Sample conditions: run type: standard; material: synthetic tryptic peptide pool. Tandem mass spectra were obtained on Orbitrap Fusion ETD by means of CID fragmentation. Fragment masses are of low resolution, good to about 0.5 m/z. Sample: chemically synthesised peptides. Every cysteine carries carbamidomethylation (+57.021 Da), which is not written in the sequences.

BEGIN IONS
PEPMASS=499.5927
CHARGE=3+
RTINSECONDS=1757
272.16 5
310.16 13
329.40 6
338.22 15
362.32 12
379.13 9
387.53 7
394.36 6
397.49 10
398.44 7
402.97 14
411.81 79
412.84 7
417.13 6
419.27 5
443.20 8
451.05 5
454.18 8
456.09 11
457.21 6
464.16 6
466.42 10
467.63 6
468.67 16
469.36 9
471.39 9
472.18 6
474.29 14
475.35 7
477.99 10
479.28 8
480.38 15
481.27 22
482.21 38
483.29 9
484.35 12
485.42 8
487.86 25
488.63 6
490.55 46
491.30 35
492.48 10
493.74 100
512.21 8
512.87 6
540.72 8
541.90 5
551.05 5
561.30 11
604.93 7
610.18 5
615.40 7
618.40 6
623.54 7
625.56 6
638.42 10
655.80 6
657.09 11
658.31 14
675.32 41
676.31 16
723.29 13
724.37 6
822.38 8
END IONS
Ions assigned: 417.13 -> y(3) +ELR, 474.29 -> y(4) +G, 561.30 -> y(5) +S, 675.32 -> y(6) +N, 338.22 -> y(6)^2, 723.29 -> b(6), 362.32 -> b(6)^2, 822.38 -> b(7) +V, 411.81 -> b(7)^2, 468.67 -> b(8)^2 +N, 512.21 -> b(9)^2 +S, 540.72 -> b(10)^2 +G, 419.27 -> b(3)-18, 493.74 -> precursor-18^3, 676.31 -> y(6) M+1, 724.37 -> b(6) M+1
Possible identities: {"LHWSQAVNSGELR": "99%"}
PTMs: none; Formula: C65H101N21O20; Share of listed intensity explained: 41%; Backbone bonds with an ion: 5 of 12; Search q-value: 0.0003; Specificity: one end was not made by the enzyme; Residues whose order the peaks leave open: L1-A6, E11-R13